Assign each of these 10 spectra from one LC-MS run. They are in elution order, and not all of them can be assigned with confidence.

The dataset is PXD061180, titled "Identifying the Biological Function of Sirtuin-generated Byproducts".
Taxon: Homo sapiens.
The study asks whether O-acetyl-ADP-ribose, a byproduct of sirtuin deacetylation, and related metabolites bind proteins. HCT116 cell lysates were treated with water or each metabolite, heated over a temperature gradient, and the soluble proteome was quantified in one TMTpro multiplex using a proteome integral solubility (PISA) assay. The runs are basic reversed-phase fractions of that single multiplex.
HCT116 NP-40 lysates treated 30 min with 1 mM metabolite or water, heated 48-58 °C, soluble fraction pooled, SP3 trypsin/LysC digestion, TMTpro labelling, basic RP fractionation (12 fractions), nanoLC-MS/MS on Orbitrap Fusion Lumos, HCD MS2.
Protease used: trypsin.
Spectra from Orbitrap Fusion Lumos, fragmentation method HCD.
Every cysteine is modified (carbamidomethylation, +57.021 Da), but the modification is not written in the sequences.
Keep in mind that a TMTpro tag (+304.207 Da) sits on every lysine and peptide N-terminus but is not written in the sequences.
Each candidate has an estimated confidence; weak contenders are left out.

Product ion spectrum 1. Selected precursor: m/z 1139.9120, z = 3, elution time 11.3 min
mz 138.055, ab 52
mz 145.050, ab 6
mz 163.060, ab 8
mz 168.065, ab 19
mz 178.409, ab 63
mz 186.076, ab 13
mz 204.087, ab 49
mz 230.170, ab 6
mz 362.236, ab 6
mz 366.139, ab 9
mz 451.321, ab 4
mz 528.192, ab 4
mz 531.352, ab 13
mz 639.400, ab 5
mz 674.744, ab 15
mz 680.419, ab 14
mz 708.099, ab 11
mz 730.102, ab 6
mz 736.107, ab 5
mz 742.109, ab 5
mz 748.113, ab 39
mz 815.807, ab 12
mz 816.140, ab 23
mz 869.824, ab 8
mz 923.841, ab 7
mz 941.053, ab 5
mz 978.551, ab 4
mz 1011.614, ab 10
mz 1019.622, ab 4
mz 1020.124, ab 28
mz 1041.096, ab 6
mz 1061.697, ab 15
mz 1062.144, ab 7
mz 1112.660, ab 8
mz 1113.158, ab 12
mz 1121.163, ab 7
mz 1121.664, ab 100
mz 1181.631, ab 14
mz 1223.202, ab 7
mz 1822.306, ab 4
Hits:
* GPGIKPN[Glycan:HexNAc2Hex6]QTSK	fairly high
Labelled peaks: ox HexNAc fragment 138.055 | ox HexNAc-2H2O 168.065 | ox HexNAc-H2O 186.076 | ox HexNAc 204.087 | b1+ 362.236 | ox HexHexNAc 366.139 | y1+ 451.321 | ox Hex2HexNAc 528.192 | b5++ 531.352 | y3+ 639.400 | Y0+++ 680.419 | Y1+++ 748.113 | Y2+++ 815.807 | Y2+++ 13C 816.140 | Y3+++ 869.824 | Y4+++ 923.841 | y6+ 978.551 | Y0++ 1020.124 | b5+ 1061.697 | Y1++ 1121.664 | Y2++ 1223.202

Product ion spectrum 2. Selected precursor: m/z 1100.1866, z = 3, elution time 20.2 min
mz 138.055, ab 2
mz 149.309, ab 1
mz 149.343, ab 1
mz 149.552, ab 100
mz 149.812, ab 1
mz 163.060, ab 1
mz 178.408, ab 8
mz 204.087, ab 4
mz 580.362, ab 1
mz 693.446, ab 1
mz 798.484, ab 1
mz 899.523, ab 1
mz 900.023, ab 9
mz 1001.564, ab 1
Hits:
* VN[Glycan:HexNAc2Hex8]NTAVIEK	fairly high
Labelled peaks: ox HexNAc fragment 138.055 | ox HexNAc 204.087 | y2+ 580.362 | y3+ 693.446 | Y0++ 798.484 | Y1++ 900.023 | Y2++ 1001.564

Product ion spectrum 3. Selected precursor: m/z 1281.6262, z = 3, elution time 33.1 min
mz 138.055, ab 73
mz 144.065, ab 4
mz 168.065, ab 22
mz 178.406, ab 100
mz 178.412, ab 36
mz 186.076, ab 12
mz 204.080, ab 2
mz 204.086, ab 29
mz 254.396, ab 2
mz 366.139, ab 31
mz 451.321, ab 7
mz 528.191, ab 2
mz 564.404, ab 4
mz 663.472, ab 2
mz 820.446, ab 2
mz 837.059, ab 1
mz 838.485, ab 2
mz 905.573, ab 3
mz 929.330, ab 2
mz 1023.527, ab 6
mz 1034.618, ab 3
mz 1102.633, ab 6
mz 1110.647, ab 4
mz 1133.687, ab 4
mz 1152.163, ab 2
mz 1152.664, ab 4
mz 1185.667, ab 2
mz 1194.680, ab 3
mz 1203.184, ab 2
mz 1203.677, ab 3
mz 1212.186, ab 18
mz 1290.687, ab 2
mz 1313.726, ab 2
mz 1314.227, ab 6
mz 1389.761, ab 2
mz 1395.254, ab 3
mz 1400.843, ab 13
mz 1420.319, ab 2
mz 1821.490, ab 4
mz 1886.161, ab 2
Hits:
* AN[Glycan:HexNAc4Hex5]TTQPGIVEGGQVLK	fairly high
Labelled peaks: ox HexNAc fragment 138.055 | ox HexNAc fragment 144.065 | ox HexNAc-2H2O 168.065 | ox HexNAc-H2O 186.076 | ox HexNAc 204.086 | ox HexHexNAc 366.139 | y1+ 451.321 | ox Hex2HexNAc 528.191 | y2+ 564.404 | y3+ 663.472 | b5+ 820.446 | y6+ 905.573 | y7+ 1034.618 | Y0++ 1110.647 | y8+ 1133.687 | Y1++ 1212.186 | Y2++ 1313.726 | Y2++ 13C 1314.227 | y11+ 1400.843

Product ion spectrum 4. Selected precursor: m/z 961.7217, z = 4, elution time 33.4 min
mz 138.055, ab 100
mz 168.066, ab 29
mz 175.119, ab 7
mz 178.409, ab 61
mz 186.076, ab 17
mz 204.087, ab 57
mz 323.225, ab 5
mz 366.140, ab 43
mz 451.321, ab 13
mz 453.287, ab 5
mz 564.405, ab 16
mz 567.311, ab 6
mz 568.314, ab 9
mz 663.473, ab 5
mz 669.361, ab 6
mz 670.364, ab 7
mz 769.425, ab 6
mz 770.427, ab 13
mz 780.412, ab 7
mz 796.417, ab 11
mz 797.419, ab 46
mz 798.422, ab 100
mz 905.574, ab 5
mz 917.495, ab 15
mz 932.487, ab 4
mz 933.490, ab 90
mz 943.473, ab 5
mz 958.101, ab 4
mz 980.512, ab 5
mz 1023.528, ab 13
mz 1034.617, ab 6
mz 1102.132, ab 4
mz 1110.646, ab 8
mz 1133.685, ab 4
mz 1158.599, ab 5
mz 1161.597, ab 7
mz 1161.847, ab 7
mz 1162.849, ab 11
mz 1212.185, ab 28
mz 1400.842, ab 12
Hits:
* AN[Glycan:HexNAc4Hex5]TTQPGIVEGGQVLK as its M+1 isotope	fairly high
Labelled peaks: ox HexNAc fragment 138.055 | ox HexNAc-2H2O 168.066 | ox HexNAc-H2O 186.076 | ox HexNAc 204.087 | ox HexHexNAc 366.140 | y1+ 451.321 | y6++ 453.287 | y2+ 564.405 | y3+ 663.473 | y6+ 905.574 | b6+ 917.495 | y7+ 1034.617 | Y0++ 1110.646 | y8+ 1133.685 | Y1++ 1212.185 | y11+ 1400.842

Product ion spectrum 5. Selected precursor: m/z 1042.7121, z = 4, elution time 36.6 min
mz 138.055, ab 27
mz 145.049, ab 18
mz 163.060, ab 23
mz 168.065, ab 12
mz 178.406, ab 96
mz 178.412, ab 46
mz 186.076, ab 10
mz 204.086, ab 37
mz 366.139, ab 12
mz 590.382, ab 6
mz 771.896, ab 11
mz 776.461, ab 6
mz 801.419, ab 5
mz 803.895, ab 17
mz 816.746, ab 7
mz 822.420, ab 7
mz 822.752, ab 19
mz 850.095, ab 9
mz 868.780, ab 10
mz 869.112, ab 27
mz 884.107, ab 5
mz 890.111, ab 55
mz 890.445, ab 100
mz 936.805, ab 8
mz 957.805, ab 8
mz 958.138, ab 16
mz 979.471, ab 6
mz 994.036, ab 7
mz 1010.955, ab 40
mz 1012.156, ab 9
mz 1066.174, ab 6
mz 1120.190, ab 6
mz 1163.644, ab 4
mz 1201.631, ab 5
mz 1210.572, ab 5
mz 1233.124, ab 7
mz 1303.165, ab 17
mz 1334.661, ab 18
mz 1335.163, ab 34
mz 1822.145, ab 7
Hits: none found

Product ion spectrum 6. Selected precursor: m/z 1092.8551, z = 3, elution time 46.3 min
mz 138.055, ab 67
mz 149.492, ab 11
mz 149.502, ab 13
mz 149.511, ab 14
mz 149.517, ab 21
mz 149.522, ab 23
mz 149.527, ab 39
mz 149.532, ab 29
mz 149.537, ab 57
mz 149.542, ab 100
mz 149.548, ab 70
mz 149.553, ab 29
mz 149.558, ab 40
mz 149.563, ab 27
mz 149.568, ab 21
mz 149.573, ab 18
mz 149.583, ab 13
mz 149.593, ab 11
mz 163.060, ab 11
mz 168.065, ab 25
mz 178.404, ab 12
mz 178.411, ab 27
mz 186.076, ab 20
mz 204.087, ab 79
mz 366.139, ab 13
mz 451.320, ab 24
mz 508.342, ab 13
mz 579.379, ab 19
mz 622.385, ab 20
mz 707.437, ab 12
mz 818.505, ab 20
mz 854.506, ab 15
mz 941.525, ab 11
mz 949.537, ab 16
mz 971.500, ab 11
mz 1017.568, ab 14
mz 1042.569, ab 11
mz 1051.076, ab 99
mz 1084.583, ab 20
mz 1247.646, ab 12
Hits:
* N[Glycan:HexNAc2Hex6]YSVLYFQQK	fairly high
Labelled peaks: ox HexNAc fragment 138.055 | ox HexNAc-2H2O 168.065 | ox HexNAc-H2O 186.076 | ox HexNAc 204.087 | ox HexHexNAc 366.139 | y1+ 451.320 | y2+ 579.379 | y3+ 707.437 | y4+ 854.506 | Y0++ 949.537 | y5+ 1017.568 | Y1++ 1051.076

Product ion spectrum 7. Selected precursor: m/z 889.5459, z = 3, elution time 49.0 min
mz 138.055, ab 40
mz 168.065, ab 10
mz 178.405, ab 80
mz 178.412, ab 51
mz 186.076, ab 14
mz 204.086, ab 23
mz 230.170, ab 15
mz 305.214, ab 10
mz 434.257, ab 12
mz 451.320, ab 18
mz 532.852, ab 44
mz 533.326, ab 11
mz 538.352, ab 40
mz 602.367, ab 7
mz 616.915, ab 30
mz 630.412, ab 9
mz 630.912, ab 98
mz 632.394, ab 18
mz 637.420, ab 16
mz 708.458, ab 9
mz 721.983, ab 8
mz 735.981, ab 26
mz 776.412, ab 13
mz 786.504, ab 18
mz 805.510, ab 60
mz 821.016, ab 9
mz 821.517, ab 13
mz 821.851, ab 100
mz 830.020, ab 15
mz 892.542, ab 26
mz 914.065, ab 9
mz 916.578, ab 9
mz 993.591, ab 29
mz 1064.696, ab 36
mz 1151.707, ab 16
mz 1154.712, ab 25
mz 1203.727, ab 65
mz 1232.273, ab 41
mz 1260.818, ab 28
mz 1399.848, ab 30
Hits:
* EVVKPVPITSPAVSK with O-linked sugar of composition HexNAc1 (+203.079 Da); the site is not settled	fairly high
Labelled peaks: ox HexNAc fragment 138.055 | ox HexNAc-2H2O 168.065 | ox HexNAc-H2O 186.076 | ox HexNAc 204.086 | intact tag 305.214 | b1+ 434.257 | y1+ 451.320 | b4++ 532.852 | b2+ 533.326 | y2+ 538.352 | y9++ 602.367 | b6++ 630.912 | b3+ 632.394 | y3+ 637.420 | y4+ 708.458 | b8++ 735.981 | b9++ 786.504 | y5+ 805.510 | b10-H2O++ 821.016 | b10-H2O++ 13C 821.517 | Y0+++ 821.851 | b10++ 830.020 | y6+ 892.542 | b12++ 914.065 | y12++ 916.578 | y7+ 993.591 | b4+ 1064.696 | y9+ 1203.727 | Y0++ 1232.273 | b6+ 1260.818 | y11+ 1399.848

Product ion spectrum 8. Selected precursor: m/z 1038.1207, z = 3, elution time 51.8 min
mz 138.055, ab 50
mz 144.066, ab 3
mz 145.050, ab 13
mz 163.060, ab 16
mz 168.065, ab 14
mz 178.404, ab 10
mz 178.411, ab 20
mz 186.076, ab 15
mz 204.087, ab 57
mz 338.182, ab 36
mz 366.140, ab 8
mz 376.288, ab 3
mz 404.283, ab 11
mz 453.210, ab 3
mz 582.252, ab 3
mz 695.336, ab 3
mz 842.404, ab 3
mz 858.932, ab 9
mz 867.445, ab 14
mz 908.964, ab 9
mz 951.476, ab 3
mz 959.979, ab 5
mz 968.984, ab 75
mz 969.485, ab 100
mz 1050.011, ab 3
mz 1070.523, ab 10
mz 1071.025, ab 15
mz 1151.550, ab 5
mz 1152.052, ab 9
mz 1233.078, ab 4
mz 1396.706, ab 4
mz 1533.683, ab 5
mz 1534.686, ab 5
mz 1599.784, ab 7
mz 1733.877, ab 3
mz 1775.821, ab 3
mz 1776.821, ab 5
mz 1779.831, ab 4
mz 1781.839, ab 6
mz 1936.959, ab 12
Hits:
* VWN[Glycan:HexNAc2Hex6]STFIEDYR	fairly high
Labelled peaks: ox HexNAc fragment 138.055 | ox HexNAc fragment 144.066 | ox HexNAc-2H2O 168.065 | ox HexNAc-H2O 186.076 | ox HexNAc 204.087 | y2+ 338.182 | ox HexHexNAc 366.140 | a1+ 376.288 | b1+ 404.283 | y3+ 453.210 | y4+ 582.252 | y5+ 695.336 | y6+ 842.404 | Y0++ 867.445 | Y1++ 968.984 | Y1++ 13C 969.485 | Y2++ 1070.523 | Y2++ 13C 1071.025 | Y3++ 1151.550 | Y3++ 13C 1152.052 | b9+ 1396.706 | Y0+ 1733.877 | Y1+ 1936.959

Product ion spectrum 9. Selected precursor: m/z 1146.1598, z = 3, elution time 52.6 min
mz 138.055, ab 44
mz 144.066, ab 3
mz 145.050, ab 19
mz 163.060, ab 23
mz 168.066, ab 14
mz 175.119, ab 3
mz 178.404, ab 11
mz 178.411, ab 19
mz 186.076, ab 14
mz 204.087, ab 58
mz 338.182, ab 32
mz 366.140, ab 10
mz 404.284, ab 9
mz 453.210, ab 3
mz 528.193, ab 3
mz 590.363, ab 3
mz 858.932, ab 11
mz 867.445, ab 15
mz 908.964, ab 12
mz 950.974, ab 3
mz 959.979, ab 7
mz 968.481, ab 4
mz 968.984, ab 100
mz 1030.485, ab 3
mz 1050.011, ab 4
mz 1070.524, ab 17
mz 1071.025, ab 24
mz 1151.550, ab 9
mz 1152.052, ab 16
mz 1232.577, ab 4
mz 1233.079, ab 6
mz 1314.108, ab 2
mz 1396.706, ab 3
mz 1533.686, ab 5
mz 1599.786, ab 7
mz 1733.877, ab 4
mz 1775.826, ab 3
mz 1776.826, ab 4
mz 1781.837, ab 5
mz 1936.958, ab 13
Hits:
* VWN[Glycan:HexNAc2Hex8]STFIEDYR	fairly high
Labelled peaks: ox HexNAc fragment 138.055 | ox HexNAc fragment 144.066 | ox HexNAc-2H2O 168.066 | y1+ 175.119 | ox HexNAc-H2O 186.076 | ox HexNAc 204.087 | y2+ 338.182 | ox HexHexNAc 366.140 | b1+ 404.284 | y3+ 453.210 | ox Hex2HexNAc 528.193 | b2+ 590.363 | Y0++ 867.445 | Y1++ 968.984 | y8+ 1030.485 | Y2++ 1070.524 | Y2++ 13C 1071.025 | Y3++ 1151.550 | Y3++ 13C 1152.052 | Y4++ 1232.577 | Y4++ 13C 1233.079 | b9+ 1396.706 | Y0+ 1733.877 | Y1+ 1936.958

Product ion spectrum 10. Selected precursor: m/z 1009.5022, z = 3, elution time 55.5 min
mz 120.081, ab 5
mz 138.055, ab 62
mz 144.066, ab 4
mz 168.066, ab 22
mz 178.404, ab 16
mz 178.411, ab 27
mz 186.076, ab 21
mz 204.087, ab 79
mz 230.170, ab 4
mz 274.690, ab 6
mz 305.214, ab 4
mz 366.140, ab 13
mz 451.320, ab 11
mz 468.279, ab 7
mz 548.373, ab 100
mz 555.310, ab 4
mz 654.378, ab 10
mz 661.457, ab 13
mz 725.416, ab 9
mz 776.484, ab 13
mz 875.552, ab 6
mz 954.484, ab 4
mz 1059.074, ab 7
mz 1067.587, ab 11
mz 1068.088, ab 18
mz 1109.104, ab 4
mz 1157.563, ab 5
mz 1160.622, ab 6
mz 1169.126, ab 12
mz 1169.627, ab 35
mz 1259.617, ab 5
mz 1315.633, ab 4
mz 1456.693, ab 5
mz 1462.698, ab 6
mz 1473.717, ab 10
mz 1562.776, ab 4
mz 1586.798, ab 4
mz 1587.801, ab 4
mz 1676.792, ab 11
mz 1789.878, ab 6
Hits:
* YSVAN[Glycan:HexNAc2Hex3]DTGFVDIPK	fairly high
Labelled peaks: F immonium 120.081 | ox HexNAc fragment 138.055 | ox HexNAc fragment 144.066 | ox HexNAc-2H2O 168.066 | ox HexNAc-H2O 186.076 | ox HexNAc 204.087 | y2++ 274.690 | intact tag 305.214 | ox HexHexNAc 366.140 | y1+ 451.320 | b1+ 468.279 | y2+ 548.373 | b2+ 555.310 | b3+ 654.378 | y3+ 661.457 | b4+ 725.416 | y4+ 776.484 | y5+ 875.552 | b6+ 954.484 | Y0++ 1067.587 | Y0++ 13C 1068.088 | Y1++ 1169.126 | b9+ 1259.617 | b11-NH3+ 1456.693 | b11+ 1473.717 | b12+ 1586.798 | b12+ 13C 1587.801